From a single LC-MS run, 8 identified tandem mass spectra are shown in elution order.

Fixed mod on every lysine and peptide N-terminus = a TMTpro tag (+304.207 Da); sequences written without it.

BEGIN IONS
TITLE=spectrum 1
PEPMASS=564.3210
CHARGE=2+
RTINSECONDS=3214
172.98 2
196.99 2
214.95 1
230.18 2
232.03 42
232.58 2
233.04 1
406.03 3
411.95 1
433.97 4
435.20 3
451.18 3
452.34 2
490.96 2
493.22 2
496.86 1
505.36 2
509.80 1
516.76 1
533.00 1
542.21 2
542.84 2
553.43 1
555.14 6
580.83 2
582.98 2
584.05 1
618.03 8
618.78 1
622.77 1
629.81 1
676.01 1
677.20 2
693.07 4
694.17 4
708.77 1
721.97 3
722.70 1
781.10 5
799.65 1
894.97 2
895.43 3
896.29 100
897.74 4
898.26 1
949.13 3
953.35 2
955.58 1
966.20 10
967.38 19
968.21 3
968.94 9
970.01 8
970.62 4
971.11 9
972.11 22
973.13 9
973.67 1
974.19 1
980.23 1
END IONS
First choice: TVLYDGR
How sure: fairly high, 95%
Other possibilities: none close
Peak annotations:
896.29,b5
232.03,y2
618.03,b3
555.14,p-H2O²⁺
781.10,b4
406.03,b1
721.97,y6

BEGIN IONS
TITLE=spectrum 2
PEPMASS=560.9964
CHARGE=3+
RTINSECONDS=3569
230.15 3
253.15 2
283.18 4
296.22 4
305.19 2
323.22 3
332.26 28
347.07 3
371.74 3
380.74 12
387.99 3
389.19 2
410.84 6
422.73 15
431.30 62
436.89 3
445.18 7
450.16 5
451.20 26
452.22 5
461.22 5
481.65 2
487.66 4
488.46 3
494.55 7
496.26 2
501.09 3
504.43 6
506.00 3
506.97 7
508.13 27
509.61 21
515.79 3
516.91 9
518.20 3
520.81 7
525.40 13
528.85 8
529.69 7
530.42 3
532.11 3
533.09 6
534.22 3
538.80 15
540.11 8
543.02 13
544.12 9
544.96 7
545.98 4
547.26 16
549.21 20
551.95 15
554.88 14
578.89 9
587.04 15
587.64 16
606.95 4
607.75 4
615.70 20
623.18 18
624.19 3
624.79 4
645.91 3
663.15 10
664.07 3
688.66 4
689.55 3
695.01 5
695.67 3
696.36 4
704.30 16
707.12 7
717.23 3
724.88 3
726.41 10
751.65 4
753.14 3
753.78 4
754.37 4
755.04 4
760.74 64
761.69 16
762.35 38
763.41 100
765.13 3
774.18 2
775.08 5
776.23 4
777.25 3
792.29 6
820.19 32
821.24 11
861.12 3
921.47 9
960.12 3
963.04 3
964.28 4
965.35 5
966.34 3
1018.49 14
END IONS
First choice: SRDPEEVIK
How sure: fairly high, 90%
Other possibilities: none close
Peak annotations:
332.26,b3²⁺ or y3²⁺
451.20,y1
509.61,b6²⁺ or y6²⁺
615.70,b8²⁺
547.26,y2-NH3
1018.49,b6 or y6
380.74,b4²⁺
663.15,b3 or y3
921.47,y5
452.22,y1 isotope

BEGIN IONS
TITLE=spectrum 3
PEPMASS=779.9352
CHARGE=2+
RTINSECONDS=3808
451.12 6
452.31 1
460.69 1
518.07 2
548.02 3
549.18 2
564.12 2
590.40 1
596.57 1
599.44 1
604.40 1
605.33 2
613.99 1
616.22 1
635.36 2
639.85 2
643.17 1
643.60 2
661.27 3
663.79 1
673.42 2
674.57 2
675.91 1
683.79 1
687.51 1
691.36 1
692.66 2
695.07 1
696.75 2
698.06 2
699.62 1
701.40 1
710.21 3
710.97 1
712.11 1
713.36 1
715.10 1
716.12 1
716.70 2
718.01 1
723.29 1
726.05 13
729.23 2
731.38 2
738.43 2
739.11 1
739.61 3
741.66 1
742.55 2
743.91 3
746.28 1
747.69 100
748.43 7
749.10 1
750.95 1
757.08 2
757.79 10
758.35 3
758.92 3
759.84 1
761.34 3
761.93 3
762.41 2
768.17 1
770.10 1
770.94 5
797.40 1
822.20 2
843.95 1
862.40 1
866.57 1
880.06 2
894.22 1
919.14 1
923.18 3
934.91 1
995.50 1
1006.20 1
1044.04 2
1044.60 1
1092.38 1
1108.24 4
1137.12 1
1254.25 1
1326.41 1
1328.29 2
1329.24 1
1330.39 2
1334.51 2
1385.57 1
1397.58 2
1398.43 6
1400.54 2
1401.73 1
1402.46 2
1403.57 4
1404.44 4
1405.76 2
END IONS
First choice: TM(+15.99)SPEELK
How sure: fairly high, 90%
Other possibilities: none close
Peak annotations:
451.12,y1
1108.24,b7
564.12,y2
452.31,y1 isotope

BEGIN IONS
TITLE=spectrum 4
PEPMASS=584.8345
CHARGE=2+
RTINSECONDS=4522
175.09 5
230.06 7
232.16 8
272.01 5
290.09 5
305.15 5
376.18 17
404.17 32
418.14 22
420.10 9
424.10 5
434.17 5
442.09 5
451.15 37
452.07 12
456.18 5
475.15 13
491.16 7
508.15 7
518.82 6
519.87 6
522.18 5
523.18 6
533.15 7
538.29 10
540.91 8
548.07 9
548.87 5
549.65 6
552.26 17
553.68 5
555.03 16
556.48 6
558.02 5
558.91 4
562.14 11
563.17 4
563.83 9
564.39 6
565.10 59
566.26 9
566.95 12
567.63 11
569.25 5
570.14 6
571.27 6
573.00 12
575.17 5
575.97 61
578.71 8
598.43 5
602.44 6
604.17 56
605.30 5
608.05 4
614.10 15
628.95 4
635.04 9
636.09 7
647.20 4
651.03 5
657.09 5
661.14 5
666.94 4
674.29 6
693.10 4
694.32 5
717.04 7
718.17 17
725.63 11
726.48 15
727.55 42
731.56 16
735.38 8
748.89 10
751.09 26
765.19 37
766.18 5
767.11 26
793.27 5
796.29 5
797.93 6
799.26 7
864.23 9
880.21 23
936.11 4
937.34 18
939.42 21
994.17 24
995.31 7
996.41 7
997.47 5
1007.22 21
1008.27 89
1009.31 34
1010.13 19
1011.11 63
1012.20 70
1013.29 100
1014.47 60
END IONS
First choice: VAEYLNR
How sure: high, 98%
Other possibilities: none close
Peak annotations:
575.97,p-H2O²⁺
565.10,y4
604.17,b3
765.19,y6
404.17,b1
767.11,b4
880.21,b5
376.18,a1
475.15,b2
548.07,y4-NH3
566.26,y4 isotope
766.18,y6 isotope
605.30,b3 isotope
694.32,y5
272.01,y2-NH3
175.09,y1

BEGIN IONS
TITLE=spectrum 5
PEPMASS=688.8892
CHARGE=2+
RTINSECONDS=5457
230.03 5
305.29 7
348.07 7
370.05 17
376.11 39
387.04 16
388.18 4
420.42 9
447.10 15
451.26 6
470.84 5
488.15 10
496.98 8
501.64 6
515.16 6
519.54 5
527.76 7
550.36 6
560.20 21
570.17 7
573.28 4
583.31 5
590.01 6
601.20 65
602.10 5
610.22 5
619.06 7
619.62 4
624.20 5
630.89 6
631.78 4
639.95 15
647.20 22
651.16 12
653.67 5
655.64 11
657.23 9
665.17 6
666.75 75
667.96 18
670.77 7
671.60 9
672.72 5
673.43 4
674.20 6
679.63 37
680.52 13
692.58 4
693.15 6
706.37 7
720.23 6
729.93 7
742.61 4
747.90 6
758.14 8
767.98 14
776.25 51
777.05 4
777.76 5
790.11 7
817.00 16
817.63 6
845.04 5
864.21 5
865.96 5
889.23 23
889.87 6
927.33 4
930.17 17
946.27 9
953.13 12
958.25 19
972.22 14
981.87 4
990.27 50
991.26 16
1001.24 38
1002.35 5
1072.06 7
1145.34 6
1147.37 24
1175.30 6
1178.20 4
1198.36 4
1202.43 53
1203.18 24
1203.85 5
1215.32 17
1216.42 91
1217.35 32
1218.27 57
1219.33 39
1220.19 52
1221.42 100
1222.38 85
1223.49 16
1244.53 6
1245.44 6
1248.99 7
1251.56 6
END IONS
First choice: AALSELTPDR
How sure: high, 99%
Other possibilities: none close
Peak annotations:
601.20,y5
1202.43,b9
776.25,b5
990.27,b7
376.11,b1
1001.24,y9
679.63,p-H2O²⁺
889.23,b6
647.20,b4
560.20,b3
370.05,y3-NH3
930.17,y8
817.00,y7
387.04,y3
991.26,b7 isotope
447.10,b2
488.15,y4
348.07,a1
1002.35,y9 isotope
602.10,y5 isotope
777.05,b5 isotope
388.18,y3 isotope

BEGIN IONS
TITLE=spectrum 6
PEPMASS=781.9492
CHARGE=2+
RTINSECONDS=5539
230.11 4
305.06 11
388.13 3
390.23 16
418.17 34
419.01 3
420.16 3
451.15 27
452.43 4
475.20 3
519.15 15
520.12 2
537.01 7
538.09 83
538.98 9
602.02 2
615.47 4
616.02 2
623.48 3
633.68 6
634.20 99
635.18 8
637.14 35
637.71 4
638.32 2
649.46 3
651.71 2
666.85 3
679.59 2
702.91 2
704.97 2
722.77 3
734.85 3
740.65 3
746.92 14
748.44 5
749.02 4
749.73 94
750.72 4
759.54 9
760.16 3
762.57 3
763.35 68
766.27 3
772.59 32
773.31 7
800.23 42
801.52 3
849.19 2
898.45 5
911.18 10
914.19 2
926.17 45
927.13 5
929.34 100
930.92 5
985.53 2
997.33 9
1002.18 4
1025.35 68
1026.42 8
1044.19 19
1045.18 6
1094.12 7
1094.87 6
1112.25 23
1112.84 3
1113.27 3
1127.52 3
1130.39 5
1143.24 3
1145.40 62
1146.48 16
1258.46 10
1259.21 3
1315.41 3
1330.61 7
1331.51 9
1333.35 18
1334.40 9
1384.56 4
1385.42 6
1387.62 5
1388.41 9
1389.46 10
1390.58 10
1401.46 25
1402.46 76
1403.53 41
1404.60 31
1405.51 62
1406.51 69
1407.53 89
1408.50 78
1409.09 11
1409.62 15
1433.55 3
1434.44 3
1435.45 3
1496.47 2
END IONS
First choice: LTDEYVSK
How sure: high, 99%
Other possibilities: none close
Peak annotations:
929.34,y5
634.20,b3
538.09,y2
763.35,b4
1025.35,b6
1145.40,y7
926.17,b5
800.23,y4
637.14,y3
418.17,b1
772.59,p-H2O²⁺
451.15,y1
1112.25,b7
1044.19,y6
390.23,a1
1146.48,y7 isotope
519.15,b2
911.18,y5-H2O
538.98,y2 isotope
997.33,a6
1026.42,b6 isotope
635.18,b3 isotope
1045.18,y6 isotope
927.13,b5 isotope
419.01,b1 isotope
1127.52,y7-H2O

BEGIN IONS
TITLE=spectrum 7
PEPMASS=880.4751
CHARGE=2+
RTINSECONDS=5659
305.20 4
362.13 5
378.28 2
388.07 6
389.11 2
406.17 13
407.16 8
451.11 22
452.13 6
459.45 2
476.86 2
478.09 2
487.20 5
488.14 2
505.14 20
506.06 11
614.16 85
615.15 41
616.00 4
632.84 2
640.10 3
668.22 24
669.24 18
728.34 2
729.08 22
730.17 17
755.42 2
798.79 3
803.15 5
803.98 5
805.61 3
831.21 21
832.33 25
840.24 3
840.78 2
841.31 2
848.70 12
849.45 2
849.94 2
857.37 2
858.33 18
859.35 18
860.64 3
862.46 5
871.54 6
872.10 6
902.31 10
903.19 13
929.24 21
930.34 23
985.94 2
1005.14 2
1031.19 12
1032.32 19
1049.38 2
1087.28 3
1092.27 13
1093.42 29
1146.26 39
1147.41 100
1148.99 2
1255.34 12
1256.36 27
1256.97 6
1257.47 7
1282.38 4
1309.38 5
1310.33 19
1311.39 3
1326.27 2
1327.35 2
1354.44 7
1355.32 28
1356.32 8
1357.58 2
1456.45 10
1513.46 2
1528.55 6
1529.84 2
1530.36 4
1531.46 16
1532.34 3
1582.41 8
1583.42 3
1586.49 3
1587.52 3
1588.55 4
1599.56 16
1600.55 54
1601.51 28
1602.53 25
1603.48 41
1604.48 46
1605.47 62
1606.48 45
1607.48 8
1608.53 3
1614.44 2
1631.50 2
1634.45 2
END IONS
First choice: TVYYAEDYK
How sure: high, 99%
Other possibilities: none close
Peak annotations:
614.16,y2
615.15,y2 isotope
1146.26,b7
668.22,b3
729.08,y3
451.11,y1
929.24,y5
831.21,b4
505.14,b2
858.33,y4
406.17,b1
1092.27,y6
1255.34,y7
1031.19,b6
902.31,b5
1354.44,y8
452.13,y1 isotope
1309.38,b8
487.20,b2-H2O
640.10,a3
840.24,y4-H2O

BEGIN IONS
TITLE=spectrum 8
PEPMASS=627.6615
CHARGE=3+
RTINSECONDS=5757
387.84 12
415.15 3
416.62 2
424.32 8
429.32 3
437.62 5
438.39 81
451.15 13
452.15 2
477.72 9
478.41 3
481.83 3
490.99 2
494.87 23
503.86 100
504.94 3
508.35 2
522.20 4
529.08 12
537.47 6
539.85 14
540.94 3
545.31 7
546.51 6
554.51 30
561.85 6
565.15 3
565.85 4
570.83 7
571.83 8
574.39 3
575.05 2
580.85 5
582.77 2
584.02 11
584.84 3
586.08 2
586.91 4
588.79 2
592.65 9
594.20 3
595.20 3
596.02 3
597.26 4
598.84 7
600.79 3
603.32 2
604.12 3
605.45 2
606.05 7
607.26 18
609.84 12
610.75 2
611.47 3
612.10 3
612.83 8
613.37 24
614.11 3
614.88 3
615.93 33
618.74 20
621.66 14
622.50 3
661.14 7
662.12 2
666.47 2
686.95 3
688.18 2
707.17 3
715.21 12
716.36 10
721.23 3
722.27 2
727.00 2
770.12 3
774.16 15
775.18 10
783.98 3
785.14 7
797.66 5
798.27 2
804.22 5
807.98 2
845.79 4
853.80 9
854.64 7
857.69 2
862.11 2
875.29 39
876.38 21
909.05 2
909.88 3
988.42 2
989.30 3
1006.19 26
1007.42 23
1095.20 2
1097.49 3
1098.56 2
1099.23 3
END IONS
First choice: ADLGLTPTSDGNM(+15.99)IR
How sure: high, 99%
Other possibilities: none close
Peak annotations:
503.86,y9²⁺
438.39,b6²⁺
875.29,b6
554.51,y10²⁺
1006.19,y9
876.38,b6 isotope
774.16,b5
621.66,p-H2O³⁺
477.72,b7-H2O²⁺
853.80,b14²⁺
661.14,b4
606.05,y5
721.23,y6
604.12,b3
662.12,b4 isotope
490.99,b2

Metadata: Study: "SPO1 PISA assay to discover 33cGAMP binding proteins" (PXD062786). The sample is from Bacillus phage SPO1. Infected lysate plus ligand (200 µM) heated 48–58 °C; soluble fraction reduced, alkylated, precipitated, trypsin/LysC digested, TMTpro 16-plex labelled, pooled, high-pH fractionated (6); Orbitrap Eclipse with FAIMS, 180-min nanoLC, SPS-MS3 quantification. Experimental condition: material: phage-infected cell lysate; extract: soluble protein after heat treatment (PISA); multiplexed conditions: buffer control, 3′3′-cGAMP 200 µM, 3′3′-cGG 200 µM; heat gradient 48–58 °C. The proteins underwent trypsin digestion. For these measurements the instrument was Orbitrap Eclipse and fragmentation was done by CID. Expect fragment mass errors of up to 0.5 m/z.